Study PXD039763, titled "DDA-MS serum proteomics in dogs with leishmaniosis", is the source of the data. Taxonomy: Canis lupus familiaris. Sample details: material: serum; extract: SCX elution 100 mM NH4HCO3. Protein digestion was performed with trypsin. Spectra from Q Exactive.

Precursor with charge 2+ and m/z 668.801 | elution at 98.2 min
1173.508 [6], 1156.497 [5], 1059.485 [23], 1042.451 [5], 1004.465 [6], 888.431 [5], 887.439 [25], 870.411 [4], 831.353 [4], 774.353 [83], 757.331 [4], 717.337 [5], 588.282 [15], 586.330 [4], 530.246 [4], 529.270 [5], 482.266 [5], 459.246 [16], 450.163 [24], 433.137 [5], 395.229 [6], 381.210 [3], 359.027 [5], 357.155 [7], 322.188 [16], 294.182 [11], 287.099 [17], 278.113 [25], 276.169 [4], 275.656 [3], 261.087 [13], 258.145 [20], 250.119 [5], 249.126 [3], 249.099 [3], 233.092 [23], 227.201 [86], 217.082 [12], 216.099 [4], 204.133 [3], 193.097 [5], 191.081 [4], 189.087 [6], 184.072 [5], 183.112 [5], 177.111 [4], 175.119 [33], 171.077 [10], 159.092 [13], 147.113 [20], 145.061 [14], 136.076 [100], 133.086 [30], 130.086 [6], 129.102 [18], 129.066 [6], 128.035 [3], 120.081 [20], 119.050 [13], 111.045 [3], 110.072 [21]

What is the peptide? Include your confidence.
YND[+57.0215]LGEEHFR
Confidence in the match: 0.90

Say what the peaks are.
- immonium H, 110.072
- immonium F, 120.081
- immonium Y, 136.076
- y1, 175.119
- a2, 250.119
- b2-NH3, 261.087
- b2, 278.113
- int. ND[+57.0215], 287.099
- y2, 322.188
- b3-NH3, 433.137
- b3, 450.163
- y3, 459.246
- y8++, 530.246
- y5, 717.337
- y6-NH3, 757.331
- y6, 774.353
- y7-NH3, 870.411
- y7, 887.439
- y8-NH3, 1042.451
- y8, 1059.485
- y9-NH3, 1156.497

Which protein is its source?
Albumin (ALB, P49822), residues 35 to 44.

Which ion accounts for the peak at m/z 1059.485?
You are looking at y8 at m/z 1059.485, which corresponds to the last 8 residues (DLGEEHFR), charge 1+.

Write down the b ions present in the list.
b2 and b3.